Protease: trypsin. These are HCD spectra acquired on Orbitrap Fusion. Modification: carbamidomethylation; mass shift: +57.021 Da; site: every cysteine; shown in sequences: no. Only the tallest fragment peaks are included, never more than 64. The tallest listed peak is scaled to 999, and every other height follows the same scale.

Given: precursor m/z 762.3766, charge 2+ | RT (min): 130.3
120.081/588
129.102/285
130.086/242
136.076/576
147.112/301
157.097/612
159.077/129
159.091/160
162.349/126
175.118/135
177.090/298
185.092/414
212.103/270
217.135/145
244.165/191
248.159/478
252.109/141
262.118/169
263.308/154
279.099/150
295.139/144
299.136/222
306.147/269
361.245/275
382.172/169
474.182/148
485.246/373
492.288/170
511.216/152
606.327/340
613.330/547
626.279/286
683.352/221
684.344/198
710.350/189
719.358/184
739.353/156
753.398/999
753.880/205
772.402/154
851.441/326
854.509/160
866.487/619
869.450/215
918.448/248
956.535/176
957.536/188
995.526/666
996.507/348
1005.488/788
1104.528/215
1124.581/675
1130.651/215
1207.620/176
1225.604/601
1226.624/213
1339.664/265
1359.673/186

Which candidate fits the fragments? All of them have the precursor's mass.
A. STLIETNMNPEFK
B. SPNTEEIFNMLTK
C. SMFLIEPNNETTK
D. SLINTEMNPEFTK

B, i.e. SPNTEEIFNMLTK. b and y ion matches: 1 for A, 13 for B, 2 for C and 2 for D.

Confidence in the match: firm
Assigned peaks:
- 147.112: y1
- 248.159: y2
- 361.245: y3
- 492.288: y4
- 606.327: y5
- 753.398: y6
- 866.487: y7
- 995.526: y8
- 1124.581: y9
- 1225.604: y10
- 1339.664: y11
- 185.092: b2
- 299.136: b3
- 129.102: y1-18
- 130.086: y1-17
- 1207.620: y10-18
- 710.350: y12-17^2
- 382.172: b4-18
- 511.216: b5-18
- 157.097: a2
- 212.103: PN internal
- 262.118: FN internal
- 474.182: NTEE internal
- 120.081: immonium F